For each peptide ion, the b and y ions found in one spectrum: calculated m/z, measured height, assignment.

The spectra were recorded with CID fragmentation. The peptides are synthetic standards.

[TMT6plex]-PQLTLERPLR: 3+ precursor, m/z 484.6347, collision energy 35
175.119:0.48 (y1)
193.132:0.05 (y3 2+)
271.182:0.92 (y4 2+)
288.203:0.06 (y2)
327.223:0.10 (b1)
335.703:0.30 (y5 2+)
385.256:0.86 (y3)
392.245:0.10 (y6 2+)
442.769:0.16 (y7 2+)
455.282:1.00 (b2)
499.311:0.16 (y8 2+)
534.324:0.65 (b7 2+)
541.357:0.19 (y4)
563.341:0.16 (y9 2+)
568.366:0.75 (b3)
582.851:0.17 (b8 2+)
639.393:0.98 (b9 2+)
669.413:0.57 (b4)
670.399:0.25 (y5)
782.497:0.19 (b5)
783.484:0.11 (y6)
884.531:0.05 (y7)
911.540:0.35 (b6)

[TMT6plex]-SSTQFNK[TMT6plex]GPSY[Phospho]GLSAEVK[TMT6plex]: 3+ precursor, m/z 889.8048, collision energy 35
317.202:0.09 (b1)
376.276:0.51 (y1)
404.234:0.11 (b2)
466.784:0.02 (y7 2+)
475.344:0.49 (y2)
505.282:0.13 (b3)
588.299:0.03 (y8 2+)
604.387:0.30 (y3)
626.359:1.00 (b7 2+)
631.815:0.03 (y9 2+)
633.341:0.23 (b4)
654.869:0.54 (b8 2+)
675.424:0.34 (y4)
680.342:0.11 (y10 2+)
703.396:0.10 (b9 2+)
708.852:0.09 (y11 2+)
746.912:0.24 (b10 2+)
762.456:0.75 (y5)
780.409:0.25 (b5)
868.426:0.40 (b11 2+)
875.540:0.29 (y6)
894.452:0.09 (b6)
896.937:0.13 (b12 2+)
932.561:0.45 (y7)
944.503:0.38 (y13 2+)
953.479:0.52 (b13 2+)
996.995:0.07 (b14 2+)
1018.037:0.32 (y14 2+)
1032.514:0.12 (b15 2+)
1082.066:0.01 (y15 2+)
1097.035:0.46 (b16 2+)
1132.590:0.31 (y16 2+)
1146.569:0.52 (b17 2+)
1175.591:0.28 (y8)
1176.106:0.19 (y17 2+)
1251.710:0.16 (b7)
1262.623:0.11 (y9)
1308.731:0.12 (b8)
1359.676:0.25 (y10)
1416.697:0.30 (y11)
1792.867:0.01 (b12)

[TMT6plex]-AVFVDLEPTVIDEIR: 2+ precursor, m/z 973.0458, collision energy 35
288.203:0.06 (y2)
301.207:0.12 (b1)
400.276:0.26 (b2)
417.246:0.15 (y3)
532.273:0.02 (y4)
547.344:0.32 (b3)
645.357:0.07 (y5)
646.413:0.22 (b4)
744.425:0.02 (y6)
761.440:1.00 (b5)
845.473:0.02 (y7)
874.524:0.24 (b6)
942.525:0.79 (y8)
1003.566:0.68 (b7)
1071.568:0.21 (y9)
1184.652:0.92 (y10)
1201.667:0.03 (b9)
1299.679:0.45 (y11)
1300.735:0.17 (b10)
1398.747:0.26 (y12)
1413.819:0.05 (b11)
1528.846:0.18 (b12)
1545.816:0.38 (y13)
1644.884:0.17 (y14)
1657.889:0.11 (b13)
1770.973:0.04 (b14)

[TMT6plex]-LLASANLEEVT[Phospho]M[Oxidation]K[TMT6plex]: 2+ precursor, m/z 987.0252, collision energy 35
343.254:0.20 (b1)
376.276:0.30 (y1)
456.338:0.23 (b2)
523.311:0.22 (y2)
527.375:0.25 (b3)
531.243:0.08 (y6 2+)
587.785:0.05 (y7 2+)
614.407:0.15 (b4)
644.807:0.05 (y8 2+)
680.325:0.02 (y9 2+)
685.445:0.19 (b5)
704.325:0.08 (y3)
723.841:0.04 (y10 2+)
759.360:0.08 (y11 2+)
799.488:1.00 (b6)
803.394:0.12 (y4)
815.902:0.16 (y12 2+)
912.572:0.32 (b7)
932.436:0.51 (y5)
1041.614:0.26 (b8)
1061.479:0.04 (y6)
1170.657:0.26 (b9)
1174.563:0.05 (y7)
1269.725:0.23 (b10)
1288.606:0.08 (y8)
1359.643:0.04 (y9)
1446.675:0.07 (y10)
1517.712:0.07 (y11)
1597.775:0.04 (b12)
1630.796:0.03 (y12)

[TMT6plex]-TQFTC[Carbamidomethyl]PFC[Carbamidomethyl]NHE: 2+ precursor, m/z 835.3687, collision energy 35
285.119:0.17 (y2)
331.218:0.08 (b1)
399.162:0.12 (y3)
459.276:0.16 (b2)
532.700:0.01 (y8 2+)
559.193:0.29 (y4)
606.345:0.21 (b3)
670.263:0.42 (y10 2+)
706.261:0.09 (y5)
707.393:0.40 (b4)
761.842:0.71 (b10 2+)
803.314:1.00 (y6)
867.423:0.99 (b5)
963.345:0.17 (y7)
964.476:0.09 (b6)
1064.392:0.16 (y8)
1111.544:0.55 (b7)
1211.461:0.10 (y9)
1271.575:0.39 (b8)
1339.519:0.04 (y10)
1385.618:0.65 (b9)

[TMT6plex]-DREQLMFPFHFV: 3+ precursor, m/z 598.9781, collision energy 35
265.155:0.04 (y2)
402.214:0.02 (y3)
501.766:0.23 (b6 2+)
549.282:0.01 (y4)
575.300:0.10 (b7 2+)
623.826:0.06 (b8 2+)
697.360:1.00 (b9 2+)
765.890:0.35 (b10 2+)

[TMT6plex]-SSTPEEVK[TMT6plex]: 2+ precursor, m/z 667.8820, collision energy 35
317.202:0.11 (b1)
376.276:0.37 (y1)
404.234:0.17 (b2)
415.745:0.02 (y5 2+)
475.344:0.40 (y2)
505.282:0.44 (b3)
602.335:0.02 (b4)
604.387:0.23 (y3)
731.377:0.17 (b5)
733.429:0.03 (y4)
830.482:1.00 (y5)
860.420:0.36 (b6)
931.530:0.19 (y6)
959.488:0.21 (b7)
1018.562:0.19 (y7)

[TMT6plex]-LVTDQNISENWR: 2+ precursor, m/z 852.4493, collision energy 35
343.254:0.23 (b1)
361.198:0.03 (y2)
442.323:0.19 (b2)
475.241:0.16 (y3)
543.370:0.08 (b3)
604.284:0.03 (y4)
658.397:1.00 (b4)
691.316:0.16 (y5)
786.456:0.10 (b5)
804.400:0.08 (y6)
900.499:0.17 (b6)
918.443:0.09 (y7)
1013.583:0.24 (b7)
1046.501:0.95 (y8)
1100.615:0.08 (b8)
1161.528:0.15 (y9)
1229.657:0.18 (b9)
1262.576:0.44 (y10)
1343.700:0.11 (b10)
1361.644:0.37 (y11)
1529.780:0.08 (b11)

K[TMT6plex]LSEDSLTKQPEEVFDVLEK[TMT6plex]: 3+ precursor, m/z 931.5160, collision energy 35
344.216:0.03 (b4 2+)
359.239:0.02 (y4 2+)
376.276:0.23 (y1)
401.729:0.01 (b5 2+)
445.245:0.01 (b6 2+)
471.349:0.01 (b2)
490.287:0.03 (y6 2+)
501.787:0.03 (b7 2+)
505.318:0.15 (y2)
539.821:0.01 (y7 2+)
552.311:0.02 (b8 2+)
558.381:0.04 (b3)
604.342:0.02 (y8 2+)
616.358:0.35 (b9 2+)
618.402:0.24 (y3)
668.864:0.01 (y9 2+)
680.388:0.70 (b10 2+)
687.424:0.06 (b4)
717.471:0.54 (y4)
728.914:0.04 (b11 2+)
781.419:0.04 (y11 2+)
793.435:0.30 (b12 2+)
802.451:0.04 (b5)
832.498:0.21 (y5)
845.467:0.11 (y12 2+)
857.957:0.71 (b13 2+)
889.483:0.07 (b6)
895.991:0.05 (y13 2+)
907.491:0.43 (b14 2+)
952.533:0.02 (y14 2+)
979.566:0.33 (y6)
981.025:0.26 (b15 2+)
996.049:0.02 (y15 2+)
1002.567:0.03 (b7)
1038.539:1.00 (b16 2+)
1053.562:0.02 (y16 2+)
1078.635:0.15 (y7)
1088.073:0.15 (b17 2+)
1103.615:0.04 (b8)
1118.083:0.11 (y17 2+)
1144.615:0.18 (b18 2+)
1161.599:0.02 (y18 2+)
1207.677:0.08 (y8)
1209.136:0.14 (b19 2+)
1218.141:0.04 (y19 2+)
1231.710:0.09 (b9)
1336.720:0.02 (y9)
1359.768:0.12 (b10)
1433.773:0.29 (y10)
1561.831:0.02 (y11)
1689.926:0.03 (y12)

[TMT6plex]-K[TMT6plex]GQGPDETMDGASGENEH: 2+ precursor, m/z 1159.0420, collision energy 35
399.162:0.04 (y3)
585.226:0.04 (y5)
587.428:0.08 (b1)
672.258:0.11 (y6)
701.874:0.03 (b9 2+)
743.295:0.03 (y7)
744.781:0.03 (y14 2+)
759.387:0.17 (b10 2+)
772.508:0.07 (b3)
773.292:0.02 (y15 2+)
787.898:0.02 (b11 2+)
800.317:0.49 (y8)
823.416:0.04 (b12 2+)
829.530:0.08 (b4)
866.932:0.03 (b13 2+)
915.344:0.05 (y9)
926.582:0.01 (b5)
959.964:0.20 (b15 2+)
1016.986:0.18 (b16 2+)
1041.609:0.69 (b6)
1046.384:0.08 (y10)
1081.507:1.00 (b17 2+)
1147.432:0.02 (y11)
1170.652:0.04 (b7)
1271.700:0.09 (b8)
1276.475:0.21 (y12)
1402.740:0.12 (b9)
1488.554:0.01 (y14)
1517.767:0.91 (b10)
1545.576:0.05 (y15)
1574.788:0.06 (b11)
1645.826:0.10 (b12)
1732.858:0.02 (b13)

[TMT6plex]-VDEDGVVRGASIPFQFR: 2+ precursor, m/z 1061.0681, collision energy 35
444.266:0.12 (b2)
550.301:0.01 (b8 2+)
573.308:0.04 (b3)
688.335:0.43 (b4)
688.893:0.05 (y12 2+)
694.367:0.15 (y5)
717.404:1.00 (y13 2+)
745.357:0.01 (b5)
774.918:0.16 (y14 2+)
807.451:0.04 (y6)
836.449:0.01 (b14 2+)
839.439:0.66 (y15 2+)
844.425:0.06 (b6)
894.483:0.03 (y7)
896.952:0.03 (y16 2+)
900.478:0.06 (b15 2+)
943.493:0.04 (b7)
965.520:0.06 (y8)
974.012:0.08 (b16 2+)
1022.542:0.27 (y9)
1099.594:0.09 (b8)
1156.616:0.01 (b9)
1277.711:0.09 (y11)
1314.685:0.02 (b11)
1427.769:0.06 (b12)
1433.801:0.32 (y13)
1677.871:0.01 (y15)
1947.017:0.04 (b16)

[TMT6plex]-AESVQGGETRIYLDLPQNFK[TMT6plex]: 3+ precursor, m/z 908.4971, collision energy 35
301.207:0.01 (b1)
376.276:0.05 (y1)
430.250:0.04 (b2)
431.753:0.02 (y5 2+)
517.282:0.03 (b3)
523.344:0.03 (y2)
616.350:0.04 (b4)
622.825:0.07 (b10 2+)
637.387:0.05 (y3)
679.367:0.02 (b11 2+)
740.424:0.02 (y10 2+)
744.409:0.05 (b5)
760.899:0.06 (b12 2+)
765.446:0.03 (y4)
801.430:0.03 (b6)
817.441:0.05 (b13 2+)
818.475:0.04 (y11 2+)
858.452:0.04 (b7)
862.498:0.19 (y5)
868.998:0.22 (y12 2+)
874.954:1.00 (b14 2+)
931.497:0.09 (b15 2+)
933.520:0.02 (y13 2+)
962.031:0.02 (y14 2+)
975.582:0.35 (y6)
980.023:0.01 (b16 2+)
987.494:0.12 (b8)
990.541:0.04 (y15 2+)
1054.571:0.03 (y16 2+)
1088.542:0.01 (b9)
1090.609:0.03 (y7)
1101.074:0.03 (b18 2+)
1104.105:0.03 (y17 2+)
1147.621:0.07 (y18 2+)
1174.608:0.03 (b19 2+)
1203.693:0.03 (y8)
1212.142:0.04 (y19 2+)
1244.643:0.02 (b10)
1366.757:0.01 (y9)
1479.841:0.02 (y10)
1748.902:0.02 (b14)

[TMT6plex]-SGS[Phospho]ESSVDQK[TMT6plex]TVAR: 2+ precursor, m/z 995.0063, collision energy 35
317.202:0.01 (b1)
345.224:0.02 (y3)
374.224:0.02 (b2)
446.272:0.03 (y4)
573.346:0.01 (y8 2+)
616.862:0.01 (y9 2+)
660.378:0.05 (y10 2+)
670.265:0.02 (b4)
724.899:0.01 (y11 2+)
757.297:0.04 (b5)
772.374:0.01 (b10 2+)
803.530:0.04 (y5)
808.398:0.03 (y12 2+)
822.898:0.02 (b11 2+)
836.909:0.04 (y13 2+)
844.329:0.01 (b6)
872.432:0.02 (b12 2+)
907.951:0.05 (b13 2+)
931.589:1.00 (y6)
943.397:0.03 (b7)
1046.616:0.06 (y7)
1058.424:0.28 (b8)
1145.684:0.03 (y8)
1186.483:0.02 (b9)
1232.716:0.05 (y9)
1319.748:0.08 (y10)
1448.791:0.06 (y11)
1615.789:0.01 (y12)
1644.788:0.02 (b11)
1814.894:0.03 (b13)

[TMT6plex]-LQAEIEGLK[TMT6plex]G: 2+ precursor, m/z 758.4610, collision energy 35
343.254:0.26 (b1)
433.297:0.24 (y2)
471.313:0.40 (b2)
523.308:0.02 (y8 2+)
542.350:0.21 (b3)
546.381:0.10 (y3)
587.337:0.01 (y9 2+)
603.403:0.70 (y4)
671.393:0.62 (b4)
720.945:1.00 (b9 2+)
732.445:0.38 (y5)
784.477:0.32 (b5)
845.529:0.40 (y6)
913.519:0.59 (b6)
970.541:0.20 (b7)
974.572:0.26 (y7)
1045.609:0.38 (y8)
1083.625:0.20 (b8)
1173.668:0.32 (y9)